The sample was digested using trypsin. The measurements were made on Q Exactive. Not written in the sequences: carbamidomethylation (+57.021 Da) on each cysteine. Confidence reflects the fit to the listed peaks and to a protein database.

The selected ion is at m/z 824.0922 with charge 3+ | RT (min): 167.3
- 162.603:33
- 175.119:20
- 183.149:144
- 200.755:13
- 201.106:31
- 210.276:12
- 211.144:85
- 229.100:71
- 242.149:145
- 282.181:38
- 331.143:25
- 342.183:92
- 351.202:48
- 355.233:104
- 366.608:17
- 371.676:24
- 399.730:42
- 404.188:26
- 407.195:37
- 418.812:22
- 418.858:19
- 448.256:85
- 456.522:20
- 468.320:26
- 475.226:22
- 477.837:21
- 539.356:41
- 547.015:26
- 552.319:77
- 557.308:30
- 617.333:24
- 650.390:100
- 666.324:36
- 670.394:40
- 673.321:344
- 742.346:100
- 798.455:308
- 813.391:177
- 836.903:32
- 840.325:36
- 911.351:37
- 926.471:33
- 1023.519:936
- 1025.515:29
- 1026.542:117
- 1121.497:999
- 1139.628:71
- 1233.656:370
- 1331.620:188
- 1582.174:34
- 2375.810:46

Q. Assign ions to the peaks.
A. {"175.119": "y1 +R", "404.188": "y3 +ND", "475.226": "y4 +A", "673.321": "y6 +PT", "840.325": "y7 +S(ph)", "911.351": "y8 +A", "1121.497": "y10 +PL", "1331.620": "y12 +PL", "666.324": "y12++", "836.903": "y15++ +PML", "242.149": "b2 +LQ", "355.233": "b3 +L", "468.320": "b4 +I", "539.356": "b5 +A", "670.394": "b6 +M", "798.455": "b7 +Q", "1026.542": "b9 +PM", "1139.628": "b10 +L", "742.346": "y7-H3PO4", "371.676": "y7-H3PO4++", "813.391": "y8-H3PO4", "407.195": "y8-H3PO4++", "926.471": "y9-H3PO4", "1023.519": "y10-H3PO4", "1233.656": "y12-H3PO4", "617.333": "y12-H3PO4++", "183.149": "LP-CO internal", "201.106": "PM-CO internal", "211.144": "LP internal", "229.100": "PM internal", "282.181": "PLA internal", "331.143": "AMQ internal", "342.183": "PML internal", "552.319": "PMLPL internal"}

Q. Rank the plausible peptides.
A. LQLIAMQPMLPLPLAS(ph)PTANDR, probability 0.99

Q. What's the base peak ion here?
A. m/z 1121.497 is assigned as y10, that is, the last 10 residues (PLASPTANDR), charge 1+.